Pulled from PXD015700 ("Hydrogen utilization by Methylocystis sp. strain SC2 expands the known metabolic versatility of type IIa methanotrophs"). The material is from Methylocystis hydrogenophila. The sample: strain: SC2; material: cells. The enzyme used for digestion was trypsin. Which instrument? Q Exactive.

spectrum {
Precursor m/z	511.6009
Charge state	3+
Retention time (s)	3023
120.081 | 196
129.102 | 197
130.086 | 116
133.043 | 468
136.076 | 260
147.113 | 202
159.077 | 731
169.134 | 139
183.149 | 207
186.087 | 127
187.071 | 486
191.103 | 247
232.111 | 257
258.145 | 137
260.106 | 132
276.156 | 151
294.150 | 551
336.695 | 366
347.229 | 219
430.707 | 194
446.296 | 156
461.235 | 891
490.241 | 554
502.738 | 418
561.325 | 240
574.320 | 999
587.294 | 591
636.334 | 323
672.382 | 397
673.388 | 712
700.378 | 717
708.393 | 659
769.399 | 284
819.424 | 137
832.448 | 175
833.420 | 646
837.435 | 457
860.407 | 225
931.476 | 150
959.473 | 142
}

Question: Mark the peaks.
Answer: 147.113 y1; 276.156 y2; 461.235 y4; 574.320 y5; 673.388 y6; 833.420 y7; 490.241 b4; 587.294 b5; 294.150 b5²⁺; 700.378 b6; 860.407 b7; 430.707 b7²⁺; 959.473 b8; 129.102 y1-H2O; 130.086 y1-NH3; 258.145 y2-H2O; 672.382 a6; 931.476 a8; 186.087 int(GQ); 232.111 int(C(cam)V-CO); 260.106 int(C(cam)V); 120.081 immonium F; 133.043 immonium C(cam)

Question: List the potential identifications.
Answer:
* FRGEPIC(cam)VIGQEK (confident, 99%)
Likely co-fragmented peptide: DAEFDVTVK (2+, m/z 512.25): 187.071 b2; 347.229 y3; 446.296 y4; 561.325 y5; 708.393 y6; 837.435 y7